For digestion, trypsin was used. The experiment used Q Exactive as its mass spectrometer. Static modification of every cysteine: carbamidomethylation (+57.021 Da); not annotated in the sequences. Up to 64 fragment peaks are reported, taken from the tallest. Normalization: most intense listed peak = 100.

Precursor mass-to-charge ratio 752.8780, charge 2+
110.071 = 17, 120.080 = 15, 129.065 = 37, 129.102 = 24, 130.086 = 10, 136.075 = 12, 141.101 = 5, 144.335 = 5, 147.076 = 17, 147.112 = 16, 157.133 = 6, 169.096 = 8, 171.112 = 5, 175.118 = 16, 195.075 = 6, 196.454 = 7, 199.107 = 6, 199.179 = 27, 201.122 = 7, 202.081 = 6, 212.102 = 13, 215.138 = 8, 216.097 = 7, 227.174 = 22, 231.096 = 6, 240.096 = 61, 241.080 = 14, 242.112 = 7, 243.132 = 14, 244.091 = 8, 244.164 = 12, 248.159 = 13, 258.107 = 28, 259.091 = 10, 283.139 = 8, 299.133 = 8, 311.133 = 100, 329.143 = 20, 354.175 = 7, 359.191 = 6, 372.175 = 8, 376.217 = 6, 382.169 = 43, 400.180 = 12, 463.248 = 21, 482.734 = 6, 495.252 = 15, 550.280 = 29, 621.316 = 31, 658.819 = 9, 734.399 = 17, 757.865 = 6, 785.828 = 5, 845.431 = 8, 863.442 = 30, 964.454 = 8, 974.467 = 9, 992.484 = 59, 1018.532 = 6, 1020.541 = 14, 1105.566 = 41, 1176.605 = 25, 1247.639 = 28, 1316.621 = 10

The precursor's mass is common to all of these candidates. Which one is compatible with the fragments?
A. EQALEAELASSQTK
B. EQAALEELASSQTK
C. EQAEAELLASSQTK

B
How many b and y ions does each candidate match? 12 for A, 15 for B and 11 for C.

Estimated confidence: 99%
Identified fragments: y1 (147.112), y2 (248.159), y3 (376.217), y4 (463.248), y5 (550.280), y6 (621.316), y7 (734.399), y8 (863.442), y9 (992.484), y10 (1105.566), y11 (1176.605), y12 (1247.639), b2 (258.107), b3 (329.143), b4 (400.180), y1-H2O (129.102), y1-NH3 (130.086), y3-NH3 (359.191), y8-H2O (845.431), y9-H2O (974.467), b2-H2O (240.096), b2-NH3 (241.080), b3-H2O (311.133), b4-H2O (382.169), b5-H2O (495.252), int. LE-CO (215.138), int. SQ (216.097), int. EE-CO (231.096), int. LE (243.132), int. EE (259.091), int. LEE (372.175)